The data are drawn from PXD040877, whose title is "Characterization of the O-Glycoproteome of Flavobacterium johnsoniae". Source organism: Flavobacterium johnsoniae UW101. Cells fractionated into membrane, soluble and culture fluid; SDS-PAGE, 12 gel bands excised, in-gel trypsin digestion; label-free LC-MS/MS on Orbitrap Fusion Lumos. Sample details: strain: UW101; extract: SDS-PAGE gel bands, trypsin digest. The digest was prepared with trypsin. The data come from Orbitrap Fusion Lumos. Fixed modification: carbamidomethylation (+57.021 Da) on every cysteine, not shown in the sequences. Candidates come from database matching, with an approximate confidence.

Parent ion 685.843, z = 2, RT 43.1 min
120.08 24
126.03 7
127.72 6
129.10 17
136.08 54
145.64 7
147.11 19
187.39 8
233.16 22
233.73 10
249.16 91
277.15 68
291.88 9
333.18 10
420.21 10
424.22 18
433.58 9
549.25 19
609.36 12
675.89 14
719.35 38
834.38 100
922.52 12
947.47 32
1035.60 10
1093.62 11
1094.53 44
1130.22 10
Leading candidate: IYFLN[Deamidated]GIEASDK [99%]
Theoretical neutral mass: 1369.6765 Da
Share of listed intensity explained: 77%
Cleavages seen: 7 of 11
Species: Flavobacterium johnsoniae
Neutral mass: 1369.671 Da
Stretches of unproven order: I1-Y2, G6-I7, A9-D11
Peak labels:
120.08	imm(F)
129.10	y1-H2O
136.08	imm(Y)
147.11	y1
249.16	a2
277.15	b2
420.21	y4
424.22	b3
549.25	y5
719.35	y7
834.38	y8
947.47	y9
1094.53	y10